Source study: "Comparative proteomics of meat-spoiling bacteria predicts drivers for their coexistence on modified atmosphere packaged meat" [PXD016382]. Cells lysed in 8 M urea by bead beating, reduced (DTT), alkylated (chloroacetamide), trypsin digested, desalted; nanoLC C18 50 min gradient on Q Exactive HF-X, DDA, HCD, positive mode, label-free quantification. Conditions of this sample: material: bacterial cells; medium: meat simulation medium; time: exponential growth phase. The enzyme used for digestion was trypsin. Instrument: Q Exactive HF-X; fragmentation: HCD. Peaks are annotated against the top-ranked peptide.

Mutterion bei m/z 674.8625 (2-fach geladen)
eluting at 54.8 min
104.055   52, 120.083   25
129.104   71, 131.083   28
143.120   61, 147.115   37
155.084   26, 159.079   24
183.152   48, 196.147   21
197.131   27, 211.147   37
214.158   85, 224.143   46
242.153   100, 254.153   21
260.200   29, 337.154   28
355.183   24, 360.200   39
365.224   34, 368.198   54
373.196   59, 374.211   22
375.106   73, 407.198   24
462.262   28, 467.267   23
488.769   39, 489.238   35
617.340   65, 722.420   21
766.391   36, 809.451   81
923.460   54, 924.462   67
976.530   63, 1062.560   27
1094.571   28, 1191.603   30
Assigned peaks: 360.200 -> y3 +PMI | 766.391 -> y6 +YDK | 976.530 -> y8 +PI | 488.769 -> y8^2+ | 242.153 -> b2 +QL | 373.196 -> b3 +M | 224.143 -> b2-H2O | 355.183 -> b3-H2O | 214.158 -> a2 | 374.211 -> internal PIY | 407.198 -> internal YDK | 489.238 -> internal PIYD | 617.340 -> internal PIYDK | 104.055 -> imm(M)
Best hit: QLMPIYDKPMI
Certainty: moderate, 75%
Other possibilities: something unlisted (very low, 25%)
Measured neutral mass: 1347.710 Da